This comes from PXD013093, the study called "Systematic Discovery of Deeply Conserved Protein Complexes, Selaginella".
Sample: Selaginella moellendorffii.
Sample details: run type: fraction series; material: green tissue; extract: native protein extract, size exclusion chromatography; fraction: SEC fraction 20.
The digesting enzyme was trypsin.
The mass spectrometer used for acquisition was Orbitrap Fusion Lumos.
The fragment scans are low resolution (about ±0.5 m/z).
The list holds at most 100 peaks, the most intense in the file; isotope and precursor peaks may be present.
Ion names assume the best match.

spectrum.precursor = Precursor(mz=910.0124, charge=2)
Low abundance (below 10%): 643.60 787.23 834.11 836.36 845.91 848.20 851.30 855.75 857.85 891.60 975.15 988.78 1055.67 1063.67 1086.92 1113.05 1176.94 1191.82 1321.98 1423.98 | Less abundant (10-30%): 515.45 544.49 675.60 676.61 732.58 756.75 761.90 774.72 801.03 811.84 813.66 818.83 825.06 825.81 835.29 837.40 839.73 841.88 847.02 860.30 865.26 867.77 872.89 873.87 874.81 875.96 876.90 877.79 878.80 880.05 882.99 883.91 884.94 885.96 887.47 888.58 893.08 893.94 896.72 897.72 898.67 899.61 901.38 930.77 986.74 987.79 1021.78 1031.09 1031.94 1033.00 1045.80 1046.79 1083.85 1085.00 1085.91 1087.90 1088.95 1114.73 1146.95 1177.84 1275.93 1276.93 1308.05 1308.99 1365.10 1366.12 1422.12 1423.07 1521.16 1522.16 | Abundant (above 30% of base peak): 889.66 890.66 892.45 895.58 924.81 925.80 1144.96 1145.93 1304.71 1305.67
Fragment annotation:
544.49 y5
643.60 y6
756.75 y7
924.81 y9
1087.90 y10
1144.96 y11
1308.05 y12
1365.10 y13
1422.12 y14
1521.16 y15
675.60 b7
732.58 b8
895.58 b9
1063.67 b11
1275.93 b13
901.38 precursor-H2O^2
896.72 b9 isotope
925.80 y9 isotope
1088.95 y10 isotope
1145.93 y11 isotope
1276.93 b13 isotope
1308.99 y12 isotope
1366.12 y13 isotope
1423.07 y14 isotope
1522.16 y15 isotope
Best hit: AVQVGGYGYPALVALNVK
Confidence: 0.99
Chemical formula: C85H135N21O23 | Calculated monoisotopic mass: 1818.0040 Da | Precursor mass error: +3.4 ppm | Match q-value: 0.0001 | Neutral mass: 1818.010 Da